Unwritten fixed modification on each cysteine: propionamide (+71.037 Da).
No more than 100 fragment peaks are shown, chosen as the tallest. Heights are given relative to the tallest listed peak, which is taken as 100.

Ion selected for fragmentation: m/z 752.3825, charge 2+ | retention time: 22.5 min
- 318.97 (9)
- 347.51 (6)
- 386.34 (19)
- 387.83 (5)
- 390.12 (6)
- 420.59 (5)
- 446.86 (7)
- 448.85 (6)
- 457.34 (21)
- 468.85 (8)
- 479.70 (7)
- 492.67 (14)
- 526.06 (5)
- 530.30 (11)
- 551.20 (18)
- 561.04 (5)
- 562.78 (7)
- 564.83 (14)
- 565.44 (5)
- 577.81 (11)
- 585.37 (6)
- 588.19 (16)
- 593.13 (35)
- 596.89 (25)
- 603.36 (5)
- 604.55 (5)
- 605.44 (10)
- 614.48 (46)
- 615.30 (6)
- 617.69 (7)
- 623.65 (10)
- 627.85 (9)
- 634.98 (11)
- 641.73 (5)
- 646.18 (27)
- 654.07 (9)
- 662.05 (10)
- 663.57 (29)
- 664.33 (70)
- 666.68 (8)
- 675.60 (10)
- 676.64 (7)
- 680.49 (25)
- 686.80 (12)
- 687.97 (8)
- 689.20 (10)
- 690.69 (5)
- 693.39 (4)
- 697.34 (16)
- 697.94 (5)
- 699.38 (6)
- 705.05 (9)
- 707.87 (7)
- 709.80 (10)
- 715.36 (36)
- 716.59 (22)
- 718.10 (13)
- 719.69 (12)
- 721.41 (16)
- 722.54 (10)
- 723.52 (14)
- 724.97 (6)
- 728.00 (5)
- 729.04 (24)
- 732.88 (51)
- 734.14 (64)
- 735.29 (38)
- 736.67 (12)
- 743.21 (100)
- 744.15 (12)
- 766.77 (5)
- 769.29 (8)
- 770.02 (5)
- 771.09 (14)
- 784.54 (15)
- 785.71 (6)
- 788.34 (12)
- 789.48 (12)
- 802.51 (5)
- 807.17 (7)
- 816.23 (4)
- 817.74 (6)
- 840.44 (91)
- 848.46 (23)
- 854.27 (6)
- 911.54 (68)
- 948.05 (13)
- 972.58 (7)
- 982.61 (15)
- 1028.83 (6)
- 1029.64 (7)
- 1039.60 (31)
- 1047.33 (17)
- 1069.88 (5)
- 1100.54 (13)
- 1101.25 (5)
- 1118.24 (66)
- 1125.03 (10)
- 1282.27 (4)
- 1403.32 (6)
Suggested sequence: IYTSGAASPAQAPNR
Match probability: 99%
Mods: none
Theoretical neutral mass: 1502.7478 Da
Cleavages seen: 9 of 14
Protein's organism: Desulfovibrio falkowii
Precursor neutral mass: 1502.750 Da
Fragment annotation: 386.34 y3, 457.34 y4, 565.44 a6, 585.37 y5, 593.13 b6, 614.48 y13++, 664.33 b7, 743.21 p-H2O++, 840.44 y8, 848.46 b9, 911.54 y9, 982.61 y10, 1029.64 b11-H2O, 1039.60 y11, 1100.54 b12-H2O

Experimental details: This one is from Desulfovibrio falkowii. The digesting enzyme was trypsin. Instrument used: LTQ Orbitrap. Fragmentation used: CID. The fragment scans are low resolution (about ±0.5 m/z).